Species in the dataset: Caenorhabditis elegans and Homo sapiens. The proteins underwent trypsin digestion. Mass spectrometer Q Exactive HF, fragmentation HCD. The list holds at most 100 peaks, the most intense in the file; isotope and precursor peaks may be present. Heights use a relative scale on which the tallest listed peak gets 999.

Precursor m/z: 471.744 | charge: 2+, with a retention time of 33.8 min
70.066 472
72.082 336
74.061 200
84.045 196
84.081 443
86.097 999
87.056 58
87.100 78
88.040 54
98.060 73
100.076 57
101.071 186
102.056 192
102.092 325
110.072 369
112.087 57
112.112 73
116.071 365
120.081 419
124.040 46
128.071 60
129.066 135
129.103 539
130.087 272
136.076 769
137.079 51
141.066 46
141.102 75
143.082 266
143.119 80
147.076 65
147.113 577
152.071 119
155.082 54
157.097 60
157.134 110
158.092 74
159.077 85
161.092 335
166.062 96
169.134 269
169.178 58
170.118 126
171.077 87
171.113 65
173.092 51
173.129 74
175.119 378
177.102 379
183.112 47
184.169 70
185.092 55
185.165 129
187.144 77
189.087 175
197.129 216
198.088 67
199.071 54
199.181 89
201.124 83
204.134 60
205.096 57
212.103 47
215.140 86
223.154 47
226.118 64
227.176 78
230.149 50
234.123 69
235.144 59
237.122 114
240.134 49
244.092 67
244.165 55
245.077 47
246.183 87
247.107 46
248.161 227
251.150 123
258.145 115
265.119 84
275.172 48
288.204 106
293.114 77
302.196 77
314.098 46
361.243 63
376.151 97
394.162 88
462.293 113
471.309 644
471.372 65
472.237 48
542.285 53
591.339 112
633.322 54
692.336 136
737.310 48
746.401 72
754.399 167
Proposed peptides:
1. STYETITK (prob. 99%)
Molecular formula: C41H67N9O16
Theoretical neutral mass: 941.4706 Da
Explained intensity: 38%
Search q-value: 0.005
Measured neutral mass: 941.473 Da
Peak annotations: 147.113 is y(1); 248.161 is y(2); 361.243 is y(3); 462.293 is y(4); 591.339 is y(5); 754.399 is y(6); 189.087 is b(2); 129.103 is y(1)-H2O; 130.087 is y(1)-NH3; 230.149 is y(2)-H2O; 171.077 is b(2)-H2O; 161.092 is a(2); 376.151 is int. TYE-H2O; 394.162 is int. TYE; 74.061 is immonium T; 84.045 is immonium E-H2O; 84.081 is immonium K-NH3; 86.097 is immonium L/I; 102.056 is immonium E; 136.076 is immonium Y; 87.100 is immonium L/I+i; 137.079 is immonium Y+i